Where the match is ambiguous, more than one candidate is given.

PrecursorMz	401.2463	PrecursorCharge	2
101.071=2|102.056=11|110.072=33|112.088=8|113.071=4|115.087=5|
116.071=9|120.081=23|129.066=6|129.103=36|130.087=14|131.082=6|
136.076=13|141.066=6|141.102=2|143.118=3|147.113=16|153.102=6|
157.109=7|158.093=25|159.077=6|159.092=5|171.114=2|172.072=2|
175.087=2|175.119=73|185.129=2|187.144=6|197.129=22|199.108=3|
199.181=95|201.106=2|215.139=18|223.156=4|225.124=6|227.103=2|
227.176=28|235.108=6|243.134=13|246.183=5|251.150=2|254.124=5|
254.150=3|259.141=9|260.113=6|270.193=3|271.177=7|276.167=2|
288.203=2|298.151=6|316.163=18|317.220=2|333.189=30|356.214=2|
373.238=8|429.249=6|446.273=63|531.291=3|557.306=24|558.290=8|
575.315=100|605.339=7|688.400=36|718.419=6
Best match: LLELGTR
Confidence: 99%
Molecular formula: C35H64N10O11 | Calculated monoisotopic mass: 800.4756 Da | Error: +3.0 ppm | Backbone bonds with an ion: 6 of 6 | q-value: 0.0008 | Taxon: Neurospora crassa | Precursor neutral mass: 800.478 Da | Residues the ladder does not order: none
Fragment assignments:
ion	m/z
Imm-E	102.056
Imm-R-17	112.088
int. GT-28	131.082
int. GT-18	141.066
int. LG-28	143.118
y1-18	157.109
y1-17	158.093
int. GT	159.077
int. LG	171.114
y1	175.119
a2	199.181
int. LE-28	215.139
int. LE-18	225.124
b2	227.176
int. LE	243.134
y2-17	259.141
y2	276.167
y3-17	316.163
y3	333.189
y4-17	429.249
y4	446.273
y5-18	557.306
y5-17	558.290
y5	575.315
y6	688.400

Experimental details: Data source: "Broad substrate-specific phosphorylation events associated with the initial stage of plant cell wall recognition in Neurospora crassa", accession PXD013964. Material from Neurospora crassa was analysed. The sample: strain: FGSC 2489; genotype: wild type; medium: Vogel's salts, pre-grown on 2% sucrose; treatment: D-galacturonic acid + L-rhamnose; dose: 1 mM each; time: 2 minute. Protease for the digest: trypsin. Instrument | Q Exactive.